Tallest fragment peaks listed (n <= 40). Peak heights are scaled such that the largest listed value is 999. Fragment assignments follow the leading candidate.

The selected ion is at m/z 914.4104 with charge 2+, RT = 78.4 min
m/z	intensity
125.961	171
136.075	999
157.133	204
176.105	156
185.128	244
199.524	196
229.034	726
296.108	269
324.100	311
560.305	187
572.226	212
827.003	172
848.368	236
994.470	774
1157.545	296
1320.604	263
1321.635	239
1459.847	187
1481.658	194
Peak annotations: y(8)+ at 994.470 | y(9)+ +Y at 1157.545 | y(10)+ +Y at 1320.604 | b(2)+ +AL at 185.128 | a(2)+ at 157.133 | int. YC[+57.0215]-CO at 296.108 | int. YC[+57.0215] at 324.100 | imm. Y at 136.075
Likeliest peptide: ALYC[+57.0215]YYPDTEEIYK
Confidence: probable
Other contenders: none close
Mods: carbamidomethylation on C4
Molecular formula: C85H118N16O27S
Calculated mass: 1826.8073 Da
Precursor mass error: -0.6 ppm
Bond coverage: 4 of 13
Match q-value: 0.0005
Species: Homo sapiens
Stretches of unproven order: A1-L2, Y3-C4, P7-K14

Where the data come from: Sample species: Homo sapiens. Sarkosyl-insoluble pellets from frontal cortex of Alzheimer's disease brains were analysed by quantitative proteomics to measure amyloid-beta and tau peptides and their modifications. All runs are from AD brains; there is no control group. Sample details: material: frontal cortex; clinical group: Alzheimer's disease. The digesting enzyme was trypsin. For these measurements the instrument was Orbitrap Eclipse and fragmentation was done by HCD.